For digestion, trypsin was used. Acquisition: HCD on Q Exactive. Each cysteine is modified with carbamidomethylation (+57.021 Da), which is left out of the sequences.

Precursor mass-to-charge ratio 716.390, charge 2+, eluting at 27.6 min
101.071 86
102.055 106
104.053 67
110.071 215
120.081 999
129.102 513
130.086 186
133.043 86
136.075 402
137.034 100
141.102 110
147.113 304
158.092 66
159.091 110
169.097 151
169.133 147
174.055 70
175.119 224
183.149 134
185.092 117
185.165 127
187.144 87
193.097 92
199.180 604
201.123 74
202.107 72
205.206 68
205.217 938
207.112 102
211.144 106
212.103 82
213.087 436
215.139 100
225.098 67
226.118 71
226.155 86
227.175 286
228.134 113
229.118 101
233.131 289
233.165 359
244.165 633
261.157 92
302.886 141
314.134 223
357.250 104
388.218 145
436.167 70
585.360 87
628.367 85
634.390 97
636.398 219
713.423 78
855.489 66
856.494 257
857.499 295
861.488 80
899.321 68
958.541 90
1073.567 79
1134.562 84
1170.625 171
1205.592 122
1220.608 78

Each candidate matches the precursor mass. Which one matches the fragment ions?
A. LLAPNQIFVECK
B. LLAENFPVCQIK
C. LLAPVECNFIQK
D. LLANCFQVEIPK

Selected: D, LLANCFQVEIPK. Matched b and y ions: 4 for A, 4 for B, 4 for C and 8 for D.

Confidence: confident
Peak assignments:
101.071 Imm-Q
102.055 Imm-E
120.081 Imm-F
129.102 y1-H2O
130.086 y1-NH3
133.043 Imm-C(cam)
147.113 y1
199.180 a2
226.155 y2-H2O
227.175 b2
244.165 y2
357.250 y3
436.167 CFQ internal
585.360 y5
713.423 y6
1134.562 y9
1205.592 y10